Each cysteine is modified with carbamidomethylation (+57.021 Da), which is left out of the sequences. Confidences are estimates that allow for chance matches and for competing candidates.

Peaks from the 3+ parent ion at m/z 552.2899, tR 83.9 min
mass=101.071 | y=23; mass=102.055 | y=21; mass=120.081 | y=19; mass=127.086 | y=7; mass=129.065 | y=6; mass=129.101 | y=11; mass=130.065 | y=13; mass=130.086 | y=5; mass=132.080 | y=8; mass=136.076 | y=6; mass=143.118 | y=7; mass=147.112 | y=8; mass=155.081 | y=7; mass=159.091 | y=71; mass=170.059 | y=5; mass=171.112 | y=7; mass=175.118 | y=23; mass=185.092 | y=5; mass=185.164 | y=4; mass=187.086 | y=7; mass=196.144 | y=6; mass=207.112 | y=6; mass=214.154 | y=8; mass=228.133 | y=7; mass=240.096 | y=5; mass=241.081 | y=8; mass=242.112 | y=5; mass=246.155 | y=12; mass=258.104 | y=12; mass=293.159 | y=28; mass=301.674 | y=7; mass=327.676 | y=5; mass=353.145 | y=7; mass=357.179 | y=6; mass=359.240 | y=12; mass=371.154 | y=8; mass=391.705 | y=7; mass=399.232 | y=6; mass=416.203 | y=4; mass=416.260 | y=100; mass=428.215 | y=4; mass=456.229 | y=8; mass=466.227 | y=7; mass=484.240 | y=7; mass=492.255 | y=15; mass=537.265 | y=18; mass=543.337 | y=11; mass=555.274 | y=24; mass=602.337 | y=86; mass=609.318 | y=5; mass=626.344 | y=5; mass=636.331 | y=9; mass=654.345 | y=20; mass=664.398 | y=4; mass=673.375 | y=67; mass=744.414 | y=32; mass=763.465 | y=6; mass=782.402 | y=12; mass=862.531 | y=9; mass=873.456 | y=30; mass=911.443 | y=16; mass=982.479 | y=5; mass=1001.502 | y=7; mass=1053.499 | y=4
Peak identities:
  101.071 Imm-Q
  102.055 Imm-E
  127.086 a2
  143.118 internal AV-CO
  155.081 b2
  159.091 Imm-W
  171.112 internal AV
  175.118 y1
  185.092 internal PS
  228.133 internal VQ
  242.112 b3
  246.155 y2
  293.159 y5-NH3^2+
  301.674 y5^2+
  353.145 b4-H2O
  359.240 y3
  371.154 b4
  399.232 y4-NH3
  416.260 y4
  428.215 internal AVQE
  466.227 b5-H2O
  484.240 b5
  492.255 y9-H2O^2+
  537.265 b6-H2O
  555.274 b6
  602.337 y5
  626.344 a7
  636.331 b7-H2O
  654.345 b7
  673.375 y6
  744.414 y7
  782.402 b8
  873.456 y8
  911.443 b9
  982.479 b10
Candidate: GPSELAVQEAAWGLAR
Confidence in the match: 99%
Error: +0.2 ppm
Bonds covered: 14 of 15
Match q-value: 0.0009
Peptide ends: one end was not made by the enzyme
Residues the ladder does not order: G1-P2

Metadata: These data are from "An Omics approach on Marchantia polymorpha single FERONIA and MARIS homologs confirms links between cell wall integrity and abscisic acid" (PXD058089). The sample originates from Marchantia polymorpha. Conditions of this sample: run type: fraction series; material: thallus with rhizoids; pooled conditions: Tak-1, Tak-2, Mpfer-1, Mpmri-1; extract: strong cation exchange fractionation; fraction: SCX fraction 7. Proteolytic enzyme: trypsin. Run on Q Exactive Plus, fragmented with HCD.